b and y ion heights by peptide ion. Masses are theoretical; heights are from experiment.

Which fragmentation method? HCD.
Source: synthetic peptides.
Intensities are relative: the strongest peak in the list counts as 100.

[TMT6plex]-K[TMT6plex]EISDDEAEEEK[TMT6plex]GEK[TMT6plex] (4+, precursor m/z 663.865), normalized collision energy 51
562.340 100 "y3"
573.824 92 "b6^2"
376.276 89 "y1"
358.739 49 "b2^2"
516.310 48 "b5^2"
638.345 35 "b7^2"
716.471 21 "b2"
505.318 19 "y2"
415.281 17 "b3^2"
1146.641 12 "b6"
458.797 11 "b4^2"
524.824 10 "y5^2"
673.864 9 "b8^2"
460.302 7 "y4^2"
589.345 6 "y6^2"
738.385 6 "b9^2"
1031.614 6 "b5"
294.218 4 "b1^2"
753.906 4 "y9^2"
829.555 4 "b3"
1275.683 4 "b7"

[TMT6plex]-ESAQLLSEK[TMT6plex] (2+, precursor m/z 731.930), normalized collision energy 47
645.341 100 "b4"
359.213 73 "b1"
446.245 70 "b2"
517.282 61 "b3"
376.276 47 "y1"
758.425 29 "b5"
592.350 27 "y3"
505.318 14 "y2"
705.434 14 "y4"
871.509 6 "b6"
818.518 5 "y5"
958.541 2 "b7"

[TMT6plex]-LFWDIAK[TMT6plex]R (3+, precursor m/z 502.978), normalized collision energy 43
358.753 100 "y4^2"
175.119 31 "y1"
343.254 27 "b1"
791.429 23 "b4"
490.323 17 "b2"
676.402 14 "b3"
582.840 8 "y7^2"
302.211 5 "y3^2"
509.306 3 "y6^2"
666.908 3 "b7^2"
266.692 2 "y2^2"
416.266 2 "y5^2"
716.498 2 "y4"
831.525 2 "y5"
904.513 2 "b5"
1017.604 2 "y6"
603.414 1 "y3"
975.550 1 "b6"

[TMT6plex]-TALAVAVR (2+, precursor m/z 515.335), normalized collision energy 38
515.330 100 "y5"
175.119 11 "y1"
586.376 9 "b4"
756.482 7 "b6"
685.445 7 "b5"
699.451 3 "y7"
402.255 2 "b2"
331.218 2 "b1"
855.550 2 "b7"
628.414 1 "y6"
345.224 1 "y3"
444.293 1 "y4"
274.187 1 "y2"
258.169 1 "y5^2"

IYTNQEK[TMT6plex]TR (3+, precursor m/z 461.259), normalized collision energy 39
553.312 100 "y7^2"
634.843 68 "y8^2"
553.806 58 "b7^2"
502.788 18 "y6^2"
175.119 15 "y1"
317.216 10 "y3^2"
277.155 4 "b2"
445.766 4 "y5^2"
276.167 3 "y2"
381.737 3 "y4^2"
762.467 2 "y4"

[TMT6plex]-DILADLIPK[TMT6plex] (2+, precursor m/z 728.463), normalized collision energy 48
345.197 100 "b1"
757.429 83 "b5"
473.328 75 "y2"
458.281 41 "b2"
571.365 24 "b3"
376.276 22 "y1"
642.402 12 "b4"
870.513 9 "b6"
586.413 2 "y3"
983.597 1 "b7"

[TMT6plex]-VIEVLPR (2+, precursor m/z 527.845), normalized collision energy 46
571.365 100 "b3"
329.239 33 "b1"
272.172 29 "y2"
175.119 27 "y1"
670.434 27 "b4"
442.323 25 "b2"
484.324 20 "y4"
726.451 10 "y6"
385.256 6 "y3"
613.367 5 "y5"
783.518 3 "b5"

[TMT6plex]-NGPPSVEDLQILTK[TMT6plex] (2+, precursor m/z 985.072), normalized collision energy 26
1025.510 100 "b8"
944.634 94 "y6"
376.276 83 "y1"
590.407 68 "y3"
401.235 62 "b2"
477.323 60 "y2"
344.213 53 "b1"
784.958 53 "y12^2"
1379.737 41 "b11"
1568.910 41 "y12"
1625.931 39 "y13"
781.441 37 "b6"
1188.704 37 "y8"
1266.653 32 "b10"
1492.821 32 "b12"
910.483 27 "b7"
1059.661 27 "y7"
1593.869 25 "b13"
703.492 24 "y4"
498.287 20 "b3"
831.550 17 "y5"
1138.594 17 "b9"
1471.857 17 "y11"
682.372 16 "b5"
813.469 16 "y13^2"
1287.772 8 "y9"
1374.804 8 "y10"

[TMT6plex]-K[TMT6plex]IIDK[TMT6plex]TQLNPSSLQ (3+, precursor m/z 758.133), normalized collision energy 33
871.561 100 "b9^2"
147.076 46 "y1"
814.539 25 "b8^2"
531.277 23 "y5"
260.160 20 "y2"
1007.119 20 "b12^2"
963.603 16 "b11^2"
464.815 12 "b4^2"
928.623 8 "b4"
1063.661 7 "b13^2"
407.302 4 "b3^2"
347.193 3 "y3"
587.428 3 "b1"
693.968 3 "b6^2"
920.087 3 "b10^2"
294.218 2 "b1^2"
350.760 2 "b2^2"
645.320 2 "y6"
434.225 1 "y4"

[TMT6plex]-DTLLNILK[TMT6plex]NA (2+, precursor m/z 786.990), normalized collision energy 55
345.197 100 "b1"
446.245 88 "b2"
559.329 51 "b3"
672.413 23 "b4"
786.456 18 "b5"
561.356 4 "y3"
674.440 1 "y4"